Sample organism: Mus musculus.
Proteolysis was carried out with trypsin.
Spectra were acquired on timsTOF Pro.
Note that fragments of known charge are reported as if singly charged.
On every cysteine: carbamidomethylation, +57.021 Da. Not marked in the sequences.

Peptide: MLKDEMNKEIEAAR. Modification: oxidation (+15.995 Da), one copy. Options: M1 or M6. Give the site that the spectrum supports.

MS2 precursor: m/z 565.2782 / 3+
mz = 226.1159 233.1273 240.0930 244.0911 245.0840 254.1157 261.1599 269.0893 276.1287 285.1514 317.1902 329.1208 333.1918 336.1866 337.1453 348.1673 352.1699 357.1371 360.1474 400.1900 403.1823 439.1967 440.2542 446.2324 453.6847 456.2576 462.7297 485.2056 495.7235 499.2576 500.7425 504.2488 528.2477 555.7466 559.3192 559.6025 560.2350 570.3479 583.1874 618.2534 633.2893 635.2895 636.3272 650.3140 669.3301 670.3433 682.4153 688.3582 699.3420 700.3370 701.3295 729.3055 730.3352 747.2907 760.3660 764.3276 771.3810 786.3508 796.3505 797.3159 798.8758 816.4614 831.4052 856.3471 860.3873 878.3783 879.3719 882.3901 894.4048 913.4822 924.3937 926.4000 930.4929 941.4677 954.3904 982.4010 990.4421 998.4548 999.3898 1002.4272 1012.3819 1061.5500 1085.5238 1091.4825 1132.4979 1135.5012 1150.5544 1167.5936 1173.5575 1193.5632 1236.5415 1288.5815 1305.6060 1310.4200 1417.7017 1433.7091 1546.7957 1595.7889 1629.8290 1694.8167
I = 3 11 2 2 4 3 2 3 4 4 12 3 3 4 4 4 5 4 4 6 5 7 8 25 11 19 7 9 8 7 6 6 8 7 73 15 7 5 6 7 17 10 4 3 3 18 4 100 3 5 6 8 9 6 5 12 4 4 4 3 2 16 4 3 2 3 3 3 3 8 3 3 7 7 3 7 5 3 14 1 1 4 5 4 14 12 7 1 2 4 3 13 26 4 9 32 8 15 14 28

M1, not M6, is consistent with b5 at 633.2893, y11 at 1305.6060 and y12 at 1433.7091. Localized to M1: M(ox)LKDEMNKEIEAAR.

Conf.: 0.99
Peak assignments: a2 at 233.13, y3 at 317.19, y4 at 446.23, b4 at 504.25, y5 at 559.32, prec-NH3+++ at 559.60, b5 at 633.29, y6-H2O at 670.34, y6 at 688.36, b6-CH4SO at 700.34, b6-NH3 at 747.29, b13++ at 760.37, b6 at 764.33, y7 at 816.46, b7 at 878.38, y8-NH3 at 913.48, y8 at 930.49, y9 at 1061.55, b9 at 1135.50, y10-NH3 at 1173.56, y11-NH3 at 1288.58, y11 at 1305.61, y12 at 1433.71, y13 at 1546.80